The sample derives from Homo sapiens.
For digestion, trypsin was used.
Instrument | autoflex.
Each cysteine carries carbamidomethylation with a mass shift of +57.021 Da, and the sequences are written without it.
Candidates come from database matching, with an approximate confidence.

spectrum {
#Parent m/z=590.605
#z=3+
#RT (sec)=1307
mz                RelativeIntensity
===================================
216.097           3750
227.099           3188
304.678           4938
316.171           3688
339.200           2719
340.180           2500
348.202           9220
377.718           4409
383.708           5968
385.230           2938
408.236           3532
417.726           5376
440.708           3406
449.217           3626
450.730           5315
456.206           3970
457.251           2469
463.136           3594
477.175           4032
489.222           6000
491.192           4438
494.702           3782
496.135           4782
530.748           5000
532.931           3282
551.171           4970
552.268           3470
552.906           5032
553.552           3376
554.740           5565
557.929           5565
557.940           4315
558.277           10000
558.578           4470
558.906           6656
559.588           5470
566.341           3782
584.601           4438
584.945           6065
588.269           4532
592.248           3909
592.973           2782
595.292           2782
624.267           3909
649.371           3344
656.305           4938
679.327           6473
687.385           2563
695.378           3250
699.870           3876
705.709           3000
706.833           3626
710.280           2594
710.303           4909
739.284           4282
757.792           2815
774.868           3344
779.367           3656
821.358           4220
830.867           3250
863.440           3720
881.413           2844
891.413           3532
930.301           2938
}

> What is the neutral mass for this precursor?
In daltons, 1768.793, from (m/z − 1.00728) × 3.

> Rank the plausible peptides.
* KRPEPSSDYDLS(+79.97)PAK 0.95

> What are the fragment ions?
595.292,y5
710.303,y6
494.702,y8(2+)
821.358,y14(2+)
304.678,b5(2+)
695.378,b6
449.217,b8(2+)
530.748,b9(2+)
588.269,b10(2+)
489.222,y9-H3PO4(2+)
440.708,b8-NH3(2+)
679.327,b12-H3PO4(2+)
557.940,parent-H3PO4(3+)
584.601,parent-H2O(3+)

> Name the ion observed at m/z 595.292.
m/z 595.292: y5, the last 5 residues (LSPAK), charge 1+.

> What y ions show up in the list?
y5, y6, y8 and y14.

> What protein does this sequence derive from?
BCL-6 corepressor (BCOR, Q6W2J9), residues 1399 to 1413.